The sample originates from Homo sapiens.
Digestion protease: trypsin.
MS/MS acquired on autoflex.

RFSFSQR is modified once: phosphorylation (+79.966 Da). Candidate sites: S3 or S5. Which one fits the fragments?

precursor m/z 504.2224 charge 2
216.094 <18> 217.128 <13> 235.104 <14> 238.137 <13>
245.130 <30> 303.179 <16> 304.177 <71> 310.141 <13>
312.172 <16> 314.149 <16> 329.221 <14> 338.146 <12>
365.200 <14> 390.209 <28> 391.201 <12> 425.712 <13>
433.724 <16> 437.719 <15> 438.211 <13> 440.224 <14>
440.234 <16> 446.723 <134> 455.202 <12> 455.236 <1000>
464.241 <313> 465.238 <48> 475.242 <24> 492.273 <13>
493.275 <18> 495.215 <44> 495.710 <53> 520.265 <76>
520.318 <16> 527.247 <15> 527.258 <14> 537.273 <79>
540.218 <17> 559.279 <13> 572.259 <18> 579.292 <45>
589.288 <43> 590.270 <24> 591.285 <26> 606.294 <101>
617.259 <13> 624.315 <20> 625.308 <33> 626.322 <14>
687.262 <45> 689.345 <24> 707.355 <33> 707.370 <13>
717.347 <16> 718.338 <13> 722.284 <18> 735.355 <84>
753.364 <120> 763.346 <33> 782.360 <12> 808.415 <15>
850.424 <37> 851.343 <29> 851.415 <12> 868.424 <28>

It is on S3, making the peptide RFS[Phospho]FSQR. The ions y3 at 390.209 and y4 at 537.273 fit S3 and not S5.

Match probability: 99%
Fragment annotation:
303.179  y2
304.177  b2
390.209  y3
455.236  precursor-H3PO4²⁺
495.215  precursor-H2O²⁺
495.710  precursor-NH3²⁺
520.265  b4-H3PO4
537.273  y4
606.294  y5-H3PO4
687.262  b5-H2O
735.355  b6-H3PO4
753.364  y6-H3PO4
851.343  y6